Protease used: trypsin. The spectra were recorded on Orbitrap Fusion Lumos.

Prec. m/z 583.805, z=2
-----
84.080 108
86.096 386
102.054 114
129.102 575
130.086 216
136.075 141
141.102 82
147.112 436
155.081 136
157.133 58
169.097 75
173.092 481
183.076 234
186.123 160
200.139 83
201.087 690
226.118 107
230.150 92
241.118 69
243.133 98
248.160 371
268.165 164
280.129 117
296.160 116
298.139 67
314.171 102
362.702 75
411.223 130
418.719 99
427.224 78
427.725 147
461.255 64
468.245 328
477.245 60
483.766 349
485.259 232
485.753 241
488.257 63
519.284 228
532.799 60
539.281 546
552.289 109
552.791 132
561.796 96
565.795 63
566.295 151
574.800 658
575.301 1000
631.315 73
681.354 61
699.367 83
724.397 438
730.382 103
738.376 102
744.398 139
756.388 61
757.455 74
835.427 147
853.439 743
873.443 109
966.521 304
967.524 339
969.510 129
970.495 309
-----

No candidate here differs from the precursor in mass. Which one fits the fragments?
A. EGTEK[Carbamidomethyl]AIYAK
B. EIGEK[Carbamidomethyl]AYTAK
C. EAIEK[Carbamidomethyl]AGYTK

C fits best. The b and y ions that match come to 2 for A, 3 for B and 16 for C.

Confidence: 90%
Explained peaks: 84.080 is K-NH3 immonium, 86.096 is L/I immonium, 102.054 is a1, 129.102 is y1-H2O, 130.086 is y1-NH3, 136.075 is Y immonium, 147.112 is y1, 173.092 is a2, 183.076 is b2-H2O, 201.087 is b2, 230.150 is y2-H2O, 243.133 is internal-IE, 248.160 is y2, 296.160 is b3-H2O, 314.171 is b3, 362.702 is y6++, 411.223 is y3, 427.224 is y7++, 468.245 is y4, 477.245 is internal-K[Carbamidomethyl]AGY, 483.766 is y8++, 519.284 is y9++, 539.281 is y5, 574.800 is prec-H2O++, 681.354 is b6-H2O, 699.367 is b6, 724.397 is y6, 738.376 is b7-H2O, 756.388 is b7, 835.427 is y7-H2O, 853.439 is y7, 966.521 is y8, 967.524 is y8 M+1